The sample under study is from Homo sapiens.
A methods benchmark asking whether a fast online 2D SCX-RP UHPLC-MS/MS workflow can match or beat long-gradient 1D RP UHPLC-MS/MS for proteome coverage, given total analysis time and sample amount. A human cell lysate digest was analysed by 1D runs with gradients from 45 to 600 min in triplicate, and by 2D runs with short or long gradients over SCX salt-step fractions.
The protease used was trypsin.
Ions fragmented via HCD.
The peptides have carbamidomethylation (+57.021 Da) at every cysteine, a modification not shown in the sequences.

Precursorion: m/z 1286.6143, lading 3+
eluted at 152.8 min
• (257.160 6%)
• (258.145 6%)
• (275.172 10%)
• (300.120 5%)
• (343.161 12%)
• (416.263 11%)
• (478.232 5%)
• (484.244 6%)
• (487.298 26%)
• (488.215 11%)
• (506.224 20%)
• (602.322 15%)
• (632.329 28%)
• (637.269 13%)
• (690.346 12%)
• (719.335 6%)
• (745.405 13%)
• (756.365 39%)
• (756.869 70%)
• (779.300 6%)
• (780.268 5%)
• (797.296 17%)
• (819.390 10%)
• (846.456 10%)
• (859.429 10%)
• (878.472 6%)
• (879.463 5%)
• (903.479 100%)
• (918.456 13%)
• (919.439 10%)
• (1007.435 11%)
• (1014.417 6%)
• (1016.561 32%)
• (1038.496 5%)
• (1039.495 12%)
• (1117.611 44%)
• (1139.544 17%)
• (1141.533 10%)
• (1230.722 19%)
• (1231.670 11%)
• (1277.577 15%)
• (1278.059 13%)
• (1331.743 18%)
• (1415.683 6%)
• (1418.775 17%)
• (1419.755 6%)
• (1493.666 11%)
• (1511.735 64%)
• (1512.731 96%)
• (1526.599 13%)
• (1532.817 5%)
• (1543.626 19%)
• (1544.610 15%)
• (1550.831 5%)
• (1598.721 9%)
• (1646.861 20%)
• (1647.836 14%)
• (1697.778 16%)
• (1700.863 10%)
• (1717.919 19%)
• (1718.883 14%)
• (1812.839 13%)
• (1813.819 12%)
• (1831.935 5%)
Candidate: EVNYMCPLN(deam)SDGYPDSLALANNSTLTIGTIDEIQK (medium, 65%); or EVNYMCPLNSDGYPDSLALANNSTLTIGTIDEIQK selected as M+1 (very low, 20%); or EVNYMCPLNSDGYPDSLALAN(deam)NSTLTIGTIDEIQK (very low, 10%)
Source protein: DNA damage-binding protein 1 (DDB1, Q16531); Position in protein: 675-709; Measured neutral mass: 3856.821 Da
Fragment ions for the leading candidate: 275.172 [y2]; 632.329 [y5]; 745.405 [y6]; 846.456 [y7]; 903.479 [y8]; 1016.561 [y9]; 1117.611 [y10]; 1331.743 [y12]; 1418.775 [y13]; 1532.817 [y14]; 1646.861 [y15]; 343.161 [b3]; 506.224 [b4]; 637.269 [b5]; 797.296 [b6]; 1007.435 [b8]; 1544.610 [b13]; 257.160 [y2-H2O]; 258.145 [y2-NH3]; 1700.863 [y16-NH3]; 488.215 [b4-H2O]; 780.268 [b6-NH3]; 1526.599 [b13-H2O]; 478.232 [a4]; 300.120 [int PDS]; 484.244 [int PDSLA]